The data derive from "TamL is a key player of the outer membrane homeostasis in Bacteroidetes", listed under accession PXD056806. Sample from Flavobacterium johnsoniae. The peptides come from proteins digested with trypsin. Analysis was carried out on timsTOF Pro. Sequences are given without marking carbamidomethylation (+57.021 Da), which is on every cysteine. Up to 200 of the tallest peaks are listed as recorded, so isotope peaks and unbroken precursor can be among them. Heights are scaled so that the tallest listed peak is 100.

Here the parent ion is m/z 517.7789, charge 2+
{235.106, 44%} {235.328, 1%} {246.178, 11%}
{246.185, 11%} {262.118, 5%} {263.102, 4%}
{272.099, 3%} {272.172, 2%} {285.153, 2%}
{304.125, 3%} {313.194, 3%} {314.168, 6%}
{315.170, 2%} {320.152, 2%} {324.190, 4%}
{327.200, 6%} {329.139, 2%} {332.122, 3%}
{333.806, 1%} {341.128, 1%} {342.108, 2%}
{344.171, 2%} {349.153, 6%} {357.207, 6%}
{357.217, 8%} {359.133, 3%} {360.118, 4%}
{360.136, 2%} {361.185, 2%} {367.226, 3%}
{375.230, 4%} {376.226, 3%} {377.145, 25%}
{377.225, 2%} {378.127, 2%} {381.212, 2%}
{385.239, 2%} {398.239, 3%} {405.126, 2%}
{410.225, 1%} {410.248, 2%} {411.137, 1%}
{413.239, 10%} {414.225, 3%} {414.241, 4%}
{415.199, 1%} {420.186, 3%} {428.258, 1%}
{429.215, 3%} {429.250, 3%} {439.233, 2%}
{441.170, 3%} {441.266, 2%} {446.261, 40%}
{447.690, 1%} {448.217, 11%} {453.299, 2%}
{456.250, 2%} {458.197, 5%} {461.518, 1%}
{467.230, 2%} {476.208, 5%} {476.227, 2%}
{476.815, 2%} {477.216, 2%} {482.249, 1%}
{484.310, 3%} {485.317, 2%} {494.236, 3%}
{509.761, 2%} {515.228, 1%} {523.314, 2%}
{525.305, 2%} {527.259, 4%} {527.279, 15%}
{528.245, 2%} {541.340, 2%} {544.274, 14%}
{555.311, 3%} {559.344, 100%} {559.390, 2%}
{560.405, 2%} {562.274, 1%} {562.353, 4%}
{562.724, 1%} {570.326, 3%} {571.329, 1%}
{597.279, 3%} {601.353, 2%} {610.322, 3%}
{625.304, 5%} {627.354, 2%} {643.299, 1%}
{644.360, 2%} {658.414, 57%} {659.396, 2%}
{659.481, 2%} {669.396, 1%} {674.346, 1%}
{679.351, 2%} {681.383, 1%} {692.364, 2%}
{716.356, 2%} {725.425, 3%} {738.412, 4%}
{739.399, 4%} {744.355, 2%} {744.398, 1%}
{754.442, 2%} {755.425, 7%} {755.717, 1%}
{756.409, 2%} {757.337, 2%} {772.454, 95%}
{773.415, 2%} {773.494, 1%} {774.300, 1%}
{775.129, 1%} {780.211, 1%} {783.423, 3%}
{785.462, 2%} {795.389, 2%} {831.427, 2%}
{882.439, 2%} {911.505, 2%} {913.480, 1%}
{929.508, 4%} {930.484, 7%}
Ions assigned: 235.106 (a2+), 246.178 (y2+), 262.118 (int FN), 263.102 (b2+), 314.168 (int IAE), 315.170 (int IAE isotope), 327.200 (int NVI), 349.153 (a3+), 357.217 (y3-H2O+), 359.133 (b3-H2O+), 360.118 (b3-NH3+), 361.185 (int FNV), 377.145 (b3+), 398.239 (int NVIA), 413.239 (int VIAE), 414.241 (int VIAE isotope), 446.261 (y4+), 448.217 (a4+), 458.197 (b4-H2O+), 476.208 (b4+), 477.216 (b4+ isotope), 541.340 (y5-H2O+), 559.344 (y5+), 643.299 (b6-NH3+), 658.414 (y6+), 754.442 (y7-H2O+), 755.425 (y7-NH3+), 772.454 (y7+)
Hits:
* DFNVIAEVK (confident, 99%)
PTMs: none | Formula: C47H75N11O15 | Monoisotopic mass: 1033.5444 Da | Precursor mass error: -1.1 ppm | Matched intensity: 65% | Backbone bonds with an ion: 5 of 8 | Neutral mass: 1033.543 Da | Stretches of unproven order: D1-F2, A6-E7, V8-K9